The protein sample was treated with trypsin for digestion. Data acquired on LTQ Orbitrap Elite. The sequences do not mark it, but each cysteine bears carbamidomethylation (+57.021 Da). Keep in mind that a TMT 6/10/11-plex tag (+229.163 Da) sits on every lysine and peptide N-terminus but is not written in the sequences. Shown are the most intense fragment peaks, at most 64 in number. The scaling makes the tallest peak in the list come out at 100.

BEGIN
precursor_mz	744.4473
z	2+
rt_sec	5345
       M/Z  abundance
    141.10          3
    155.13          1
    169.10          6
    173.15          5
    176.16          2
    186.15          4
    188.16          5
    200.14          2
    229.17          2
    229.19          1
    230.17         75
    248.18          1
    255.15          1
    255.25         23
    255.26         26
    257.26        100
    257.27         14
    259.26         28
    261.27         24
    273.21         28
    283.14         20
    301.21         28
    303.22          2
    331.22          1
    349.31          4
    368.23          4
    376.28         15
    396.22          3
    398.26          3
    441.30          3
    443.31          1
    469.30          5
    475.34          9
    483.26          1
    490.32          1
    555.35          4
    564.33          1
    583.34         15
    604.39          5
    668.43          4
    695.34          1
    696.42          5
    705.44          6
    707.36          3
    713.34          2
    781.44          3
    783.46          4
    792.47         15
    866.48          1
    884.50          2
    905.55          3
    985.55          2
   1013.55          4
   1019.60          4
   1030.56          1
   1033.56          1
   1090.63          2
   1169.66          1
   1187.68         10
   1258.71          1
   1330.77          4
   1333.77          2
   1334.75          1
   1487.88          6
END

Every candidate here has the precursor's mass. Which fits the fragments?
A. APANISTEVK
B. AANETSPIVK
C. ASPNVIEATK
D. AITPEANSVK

Answer: A
Matched b and y ions stand at 17 for A, 5 for B, 3 for C and 5 for D.

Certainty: 99%
Peaks accounted for: {"intact tag": 230.17, "a1": 273.21, "internal PAN": 283.14, "b1": 301.21, "y1": 376.28, "internal PANI": 396.22, "b2": 398.26, "a3": 441.30, "b3": 469.30, "y2": 475.34, "internal PANIS": 483.26, "a4": 555.35, "b4": 583.34, "y3": 604.39, "a5": 668.43, "b5": 696.42, "y4": 705.44, "b6": 783.46, "y5": 792.47, "b7": 884.50, "y6": 905.55, "a8": 985.55, "b8": 1013.55, "y7": 1019.60, "y8": 1090.63, "y9": 1187.68, "parent": 1487.88}